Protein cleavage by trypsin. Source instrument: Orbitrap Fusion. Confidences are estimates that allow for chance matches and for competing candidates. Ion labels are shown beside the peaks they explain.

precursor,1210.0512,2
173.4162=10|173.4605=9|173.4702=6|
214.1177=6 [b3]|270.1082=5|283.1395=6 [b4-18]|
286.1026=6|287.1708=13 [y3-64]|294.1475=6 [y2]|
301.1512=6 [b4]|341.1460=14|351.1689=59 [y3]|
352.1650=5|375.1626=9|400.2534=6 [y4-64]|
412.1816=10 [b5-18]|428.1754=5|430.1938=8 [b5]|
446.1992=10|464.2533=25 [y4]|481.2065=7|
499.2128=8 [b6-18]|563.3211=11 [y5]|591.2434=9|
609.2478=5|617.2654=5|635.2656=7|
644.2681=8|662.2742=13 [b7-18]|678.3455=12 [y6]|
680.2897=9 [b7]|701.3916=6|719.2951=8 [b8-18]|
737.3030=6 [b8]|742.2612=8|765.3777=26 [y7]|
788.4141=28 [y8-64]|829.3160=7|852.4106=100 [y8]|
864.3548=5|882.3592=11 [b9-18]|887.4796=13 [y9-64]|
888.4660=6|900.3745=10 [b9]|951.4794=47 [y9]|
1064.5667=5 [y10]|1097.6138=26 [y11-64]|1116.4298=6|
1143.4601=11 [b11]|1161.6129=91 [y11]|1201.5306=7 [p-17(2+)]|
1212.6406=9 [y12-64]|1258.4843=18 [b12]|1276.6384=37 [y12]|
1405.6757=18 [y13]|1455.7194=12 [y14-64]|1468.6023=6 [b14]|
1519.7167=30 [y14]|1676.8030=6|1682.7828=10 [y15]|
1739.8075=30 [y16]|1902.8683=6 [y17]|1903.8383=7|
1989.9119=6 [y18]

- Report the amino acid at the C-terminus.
  Lysine, K.

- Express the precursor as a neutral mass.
  2418.088 Da = 2 × (m/z − 1.00728).

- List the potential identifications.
  AAASESYGYNEDPIVSSDVIGM(ox)K [0.99]

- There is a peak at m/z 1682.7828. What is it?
  m/z 1682.7828 is due to y15, that is, the last 15 residues (YNEDPIVSSDVIGMK), charge 1+.